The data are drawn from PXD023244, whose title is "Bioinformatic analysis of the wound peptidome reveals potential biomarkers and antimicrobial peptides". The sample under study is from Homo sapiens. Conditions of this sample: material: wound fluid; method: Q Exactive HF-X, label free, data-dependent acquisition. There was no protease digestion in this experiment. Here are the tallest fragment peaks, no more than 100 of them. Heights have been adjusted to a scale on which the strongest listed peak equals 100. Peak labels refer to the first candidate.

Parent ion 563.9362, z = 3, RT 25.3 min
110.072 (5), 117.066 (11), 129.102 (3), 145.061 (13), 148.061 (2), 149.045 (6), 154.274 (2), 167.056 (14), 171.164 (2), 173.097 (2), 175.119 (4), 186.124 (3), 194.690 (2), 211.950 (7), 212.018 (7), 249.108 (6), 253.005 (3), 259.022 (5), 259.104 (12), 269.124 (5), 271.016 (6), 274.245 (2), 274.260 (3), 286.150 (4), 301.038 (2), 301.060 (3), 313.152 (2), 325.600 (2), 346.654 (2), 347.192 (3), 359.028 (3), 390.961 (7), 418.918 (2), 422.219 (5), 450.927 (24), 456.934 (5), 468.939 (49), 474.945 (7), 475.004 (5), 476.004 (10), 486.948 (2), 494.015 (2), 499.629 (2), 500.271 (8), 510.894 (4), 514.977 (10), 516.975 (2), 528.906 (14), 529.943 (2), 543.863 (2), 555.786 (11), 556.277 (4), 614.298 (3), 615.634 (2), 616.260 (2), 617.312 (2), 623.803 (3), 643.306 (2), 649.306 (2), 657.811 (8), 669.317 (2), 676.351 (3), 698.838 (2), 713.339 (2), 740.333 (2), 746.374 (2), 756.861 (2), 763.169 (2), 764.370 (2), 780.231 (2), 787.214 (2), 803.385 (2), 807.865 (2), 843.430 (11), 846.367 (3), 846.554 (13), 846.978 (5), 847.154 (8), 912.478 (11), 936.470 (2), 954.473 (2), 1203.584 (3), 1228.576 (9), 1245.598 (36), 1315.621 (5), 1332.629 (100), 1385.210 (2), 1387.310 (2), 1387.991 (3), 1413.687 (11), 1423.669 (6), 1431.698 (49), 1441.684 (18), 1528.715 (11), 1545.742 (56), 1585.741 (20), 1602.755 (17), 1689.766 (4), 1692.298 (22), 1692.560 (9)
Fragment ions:
| m/z | ion |
|---|---|
| 110.072 | H immonium |
| 117.066 | a2 |
| 145.061 | b2 |
| 148.061 | y1 |
| 249.108 | y2 |
| 259.104 | b3 |
| 286.150 | internal-RE |
| 614.298 | y10-H2O++ |
| 657.811 | y11-H2O++ |
| 764.370 | y13-H2O++ |
| 1228.576 | y10-NH3 |
| 1245.598 | y10 |
| 1332.629 | y11 |
| 1413.687 | y12-H2O |
| 1423.669 | b13-H2O |
| 1431.698 | y12 |
| 1441.684 | b13 |
| 1528.715 | y13-NH3 |
| 1545.742 | y13 |
| 1585.741 | y14-NH3 |
| 1602.755 | y14 |
Candidate: SGNVSPGTRREYHTE
Match probability: 99%
Modifications: none | Molecular formula: C69H108N24O26 | Theoretical neutral mass: 1688.7867 Da | Intensity explained: 49% | Neutral mass: 1688.787 Da | Order not shown by the fragments: P6-H13